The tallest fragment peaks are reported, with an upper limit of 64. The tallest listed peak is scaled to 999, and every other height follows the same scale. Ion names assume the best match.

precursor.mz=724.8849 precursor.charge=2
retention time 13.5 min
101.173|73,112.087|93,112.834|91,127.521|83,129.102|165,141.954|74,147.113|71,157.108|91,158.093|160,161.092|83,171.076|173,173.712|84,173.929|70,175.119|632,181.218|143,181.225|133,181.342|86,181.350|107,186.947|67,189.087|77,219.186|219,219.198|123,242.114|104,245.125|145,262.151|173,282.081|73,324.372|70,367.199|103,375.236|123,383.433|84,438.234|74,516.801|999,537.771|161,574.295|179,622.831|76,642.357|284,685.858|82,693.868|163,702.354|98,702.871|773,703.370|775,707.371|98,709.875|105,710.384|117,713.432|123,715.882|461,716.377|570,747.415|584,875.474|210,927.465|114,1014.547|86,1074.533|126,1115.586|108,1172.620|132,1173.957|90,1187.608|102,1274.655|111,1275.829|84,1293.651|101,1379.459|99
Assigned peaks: 175.119 is y1 +R | 262.151 is y2 +S | 375.236 is y3 +I | 747.415 is y6 +PQF | 875.474 is y7 +Q | 189.087 is b2 +TS | 574.295 is b6 | 702.354 is b7 +Q | 927.465 is b9 +PQ | 1074.533 is b10 +F | 537.771 is b10++ | 1187.608 is b11 +I | 1274.655 is b12 +S | 157.108 is y1-H2O | 158.093 is y1-NH3 | 245.125 is y2-NH3 | 1014.547 is y8-NH3 | 1172.620 is y10-NH3 | 171.076 is b2-H2O | 242.114 is b3-H2O | 161.092 is a2 | 715.882 is p-H2O++ | 716.377 is p-NH3++ | 112.087 is immonium R-NH3
Top hit: TSAGTRQPQFISR
How sure: 0.99
Other possibilities: nothing close
Calculated mass: 1447.7532 Da
Explained intensity: 44%
Bond coverage: 7 of 12
Protein match: Vitronectin (VTN, P04004)
Taxon: Homo sapiens
Observed mass: 1447.755 Da

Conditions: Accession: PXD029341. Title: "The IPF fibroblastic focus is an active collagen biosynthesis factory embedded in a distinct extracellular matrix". Organism: Homo sapiens. Digest: trypsin. Instrument: Q Exactive HF (fragmentation by HCD).